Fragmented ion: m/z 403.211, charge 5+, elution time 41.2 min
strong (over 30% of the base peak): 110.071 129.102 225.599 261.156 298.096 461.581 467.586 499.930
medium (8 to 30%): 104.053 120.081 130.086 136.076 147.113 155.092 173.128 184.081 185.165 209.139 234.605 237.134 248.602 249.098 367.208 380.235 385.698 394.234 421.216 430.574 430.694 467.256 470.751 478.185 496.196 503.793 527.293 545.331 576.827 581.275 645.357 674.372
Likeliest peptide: HC[Carbamidomethyl]PTVQHVLVAHRTDNK (confidence 99%)
Chemical formula: C85H138N30O25S; Calculated mass: 2011.0170 Da; Share of listed intensity explained: 53%; Bond coverage: 10 of 16; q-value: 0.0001; Organism: Homo sapiens; Precursor neutral mass: 2011.019 Da
Interpreted peaks: 110.071 is immonium H, 129.102 is y1-H2O, 130.086 is y1-NH3, 147.113 is y1, 209.139 is internal HV-CO, 237.134 is internal HV, 248.602 is b4 2+, 261.156 is y2, 298.096 is b2, 385.698 is y6 2+, 421.216 is y7 2+, 430.574 is y11 3+, 430.694 is b7 2+, 470.751 is y8 2+, 478.185 is b4-H2O, 496.196 is b4, 527.293 is y9 2+, 576.827 is y10 2+, 645.357 is y11 2+

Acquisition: The sample was obtained from Homo sapiens. Recorded for this sample: material: brain; extract: sarkosyl-insoluble fraction; method: label-free LC-MS/MS, Q Exactive Plus. The protein sample was treated with trypsin for digestion. Fragmentation method: HCD.